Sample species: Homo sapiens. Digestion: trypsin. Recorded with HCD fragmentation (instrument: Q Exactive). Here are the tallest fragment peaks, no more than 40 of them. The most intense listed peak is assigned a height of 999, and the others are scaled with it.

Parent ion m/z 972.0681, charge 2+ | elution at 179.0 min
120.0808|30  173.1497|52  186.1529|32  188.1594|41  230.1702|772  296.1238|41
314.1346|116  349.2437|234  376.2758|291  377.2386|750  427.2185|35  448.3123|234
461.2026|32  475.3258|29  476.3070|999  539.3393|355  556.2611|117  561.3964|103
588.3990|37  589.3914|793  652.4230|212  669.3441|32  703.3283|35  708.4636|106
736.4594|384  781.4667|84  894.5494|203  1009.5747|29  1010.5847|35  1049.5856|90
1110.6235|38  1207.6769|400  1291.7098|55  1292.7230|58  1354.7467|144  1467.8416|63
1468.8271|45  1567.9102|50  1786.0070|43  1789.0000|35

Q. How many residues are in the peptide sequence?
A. Residues: 12.

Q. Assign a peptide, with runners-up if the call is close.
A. (tmt)-FVIFPTDLEIYK(tmt) [99%]

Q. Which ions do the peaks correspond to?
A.
b2+	476.31
b3+	589.39
intact tag	230.17
b1+	377.24
y8+	1207.68
b4+	736.46
y2+	539.34
y1+	376.28
a2+	448.31
a1+	349.24
y3+	652.42
y5+	894.55
y9+	1354.75
internal-PTDLE	556.26
internal-PTD	314.13
a4+	708.46
a3+	561.40
b7+	1049.59
y4+	781.47
y10+	1467.84
b9+ iso1	1292.72
b9+	1291.71
internal-PTD-H2O	296.12
y7+	1110.62
internal-PTDL	427.22
y6+ iso1	1010.58
internal-PTDLEI	669.34
internal-FPTD	461.20
imm. F	120.08
y6+	1009.57

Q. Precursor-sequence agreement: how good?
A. The deviation from the calculated m/z of 972.0683 is -0.2 ppm.